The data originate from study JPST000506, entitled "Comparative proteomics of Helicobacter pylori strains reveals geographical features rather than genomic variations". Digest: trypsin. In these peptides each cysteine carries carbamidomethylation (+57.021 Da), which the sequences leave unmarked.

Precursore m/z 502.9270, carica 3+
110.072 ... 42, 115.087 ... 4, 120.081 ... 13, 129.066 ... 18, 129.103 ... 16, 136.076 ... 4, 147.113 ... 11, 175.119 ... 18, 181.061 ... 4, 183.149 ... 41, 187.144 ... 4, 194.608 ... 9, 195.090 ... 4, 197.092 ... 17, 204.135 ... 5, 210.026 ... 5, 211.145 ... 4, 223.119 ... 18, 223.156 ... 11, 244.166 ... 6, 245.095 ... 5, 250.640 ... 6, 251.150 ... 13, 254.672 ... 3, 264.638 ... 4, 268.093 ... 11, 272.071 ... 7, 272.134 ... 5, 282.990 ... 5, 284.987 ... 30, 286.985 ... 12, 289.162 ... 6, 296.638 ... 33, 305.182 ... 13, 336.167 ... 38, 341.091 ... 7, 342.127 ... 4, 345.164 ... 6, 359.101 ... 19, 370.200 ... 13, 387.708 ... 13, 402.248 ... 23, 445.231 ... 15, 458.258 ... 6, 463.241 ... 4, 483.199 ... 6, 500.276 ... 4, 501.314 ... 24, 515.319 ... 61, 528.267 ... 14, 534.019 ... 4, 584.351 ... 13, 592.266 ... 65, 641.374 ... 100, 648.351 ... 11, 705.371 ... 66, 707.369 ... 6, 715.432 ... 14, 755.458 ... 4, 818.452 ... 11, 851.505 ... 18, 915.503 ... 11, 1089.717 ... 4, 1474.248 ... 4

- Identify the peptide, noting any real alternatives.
  * HIHGM(ox)PLGM(ox)VLNR, high, 99%

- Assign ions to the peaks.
  110.072: imm. H, 175.119: y(1), 183.149: internal PL-CO, 194.608: b(3)++, 195.090: internal HG, 211.145: internal PL, 223.119: b(4)++, 223.156: a(2), 245.095: internal M(ox)P, 251.150: b(2), 272.134: y(2)-NH3, 289.162: y(2), 296.638: b(5)++, 345.164: b(6)++, 370.200: b(3)-H2O, 402.248: y(3), 445.231: b(4), 458.258: y(8)++, 501.314: y(4), 528.267: b(5)-CH4SO, 584.351: y(5)-CH4SO, 592.266: b(5), 641.374: y(6)-CH4SO, 648.351: y(5), 705.371: y(6), 818.452: y(7), 851.505: y(8)-CH4SO, 915.503: y(8)

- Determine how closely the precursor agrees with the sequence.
  The mass error is -0.2 ppm, as the calculated m/z is 502.9271.

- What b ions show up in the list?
  b2, b3, b4, b5 and b6.

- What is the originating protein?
  Arginase (rocF, A0A7Z6X6I1, Helicobacter pylori), residues 131 to 143 (other genes whose proteins hold it: 15).

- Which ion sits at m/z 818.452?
  The peak at m/z 818.452 comes from y(7), that is, the last 7 residues (LGMVLNR), charge 1+.